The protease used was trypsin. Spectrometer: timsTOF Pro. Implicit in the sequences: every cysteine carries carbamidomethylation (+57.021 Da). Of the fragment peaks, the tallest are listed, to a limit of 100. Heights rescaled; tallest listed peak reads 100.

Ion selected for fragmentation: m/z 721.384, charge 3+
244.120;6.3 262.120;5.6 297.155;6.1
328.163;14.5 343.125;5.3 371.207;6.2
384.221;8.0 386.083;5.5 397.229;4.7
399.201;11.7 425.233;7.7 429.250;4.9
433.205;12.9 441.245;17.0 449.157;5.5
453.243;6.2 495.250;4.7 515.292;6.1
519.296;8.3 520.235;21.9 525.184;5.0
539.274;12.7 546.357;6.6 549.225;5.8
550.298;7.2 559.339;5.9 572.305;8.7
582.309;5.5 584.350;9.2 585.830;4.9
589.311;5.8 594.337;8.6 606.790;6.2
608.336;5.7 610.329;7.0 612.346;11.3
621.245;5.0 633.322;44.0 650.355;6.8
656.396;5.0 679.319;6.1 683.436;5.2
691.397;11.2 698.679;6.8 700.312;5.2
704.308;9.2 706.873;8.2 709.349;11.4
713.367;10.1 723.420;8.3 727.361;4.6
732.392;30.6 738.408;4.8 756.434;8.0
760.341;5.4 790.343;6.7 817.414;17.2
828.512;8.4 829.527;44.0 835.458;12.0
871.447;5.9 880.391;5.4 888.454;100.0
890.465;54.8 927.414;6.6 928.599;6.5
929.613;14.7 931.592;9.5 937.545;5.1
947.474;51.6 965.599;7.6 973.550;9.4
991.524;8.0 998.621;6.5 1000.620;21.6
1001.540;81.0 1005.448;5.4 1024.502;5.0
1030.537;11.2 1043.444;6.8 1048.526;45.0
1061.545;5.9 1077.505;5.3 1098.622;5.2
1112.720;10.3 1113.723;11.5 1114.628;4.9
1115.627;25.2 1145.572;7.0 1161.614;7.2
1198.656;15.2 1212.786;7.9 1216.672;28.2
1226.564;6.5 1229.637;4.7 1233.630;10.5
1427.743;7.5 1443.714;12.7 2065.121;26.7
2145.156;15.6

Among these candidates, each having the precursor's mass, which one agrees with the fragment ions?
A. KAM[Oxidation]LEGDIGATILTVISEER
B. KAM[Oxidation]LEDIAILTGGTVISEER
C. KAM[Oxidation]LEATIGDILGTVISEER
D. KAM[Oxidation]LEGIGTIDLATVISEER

Answer: B, KAM[Oxidation]LEDIAILTGGTVISEER. Per candidate, the matched b and y ions number 5 for A, 14 for B, 6 for C and 6 for D.

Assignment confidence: very high
Matched peaks:
433.205,y3
520.235,y4
633.322,y5
732.392,y6
890.465,y8
947.474,y9
1048.526,y10
1161.614,y11
589.311,b5
817.414,b7
888.454,b8
1001.540,b9
1114.628,b10
608.336,b11++
572.305,y11-H2O++
1198.656,b11-NH3
706.873,b14-H2O++